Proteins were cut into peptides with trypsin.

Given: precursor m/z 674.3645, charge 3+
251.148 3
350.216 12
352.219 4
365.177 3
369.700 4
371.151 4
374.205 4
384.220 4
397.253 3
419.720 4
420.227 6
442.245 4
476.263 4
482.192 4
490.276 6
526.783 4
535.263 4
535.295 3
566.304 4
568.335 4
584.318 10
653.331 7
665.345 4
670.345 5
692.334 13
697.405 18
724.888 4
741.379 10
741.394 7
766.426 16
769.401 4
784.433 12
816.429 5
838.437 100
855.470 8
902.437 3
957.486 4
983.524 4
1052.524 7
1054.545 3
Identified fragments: 838.437 y8; 697.405 b6; 766.426 b7-H2O; 784.433 b7; 350.216 b3; 584.318 b5; 855.470 b8; 653.331 y6-NH3; 741.394 y7; 670.345 y6; 566.304 b5-H2O; 371.151 PASD internal; 419.720 y8++; 983.524 b9; 476.263 y9++; 526.783 b10-H2O++; 251.148 HL internal; 397.253 y3
Match: VHLSFLSAQSLPASDAHLK 0.99
Calculated monoisotopic mass: 2020.0742 Da
Error: -1.2 ppm
Matched intensity: 68%
Residues whose order the peaks leave open: V1-L3, S4-F5, S14-A16, H17-K19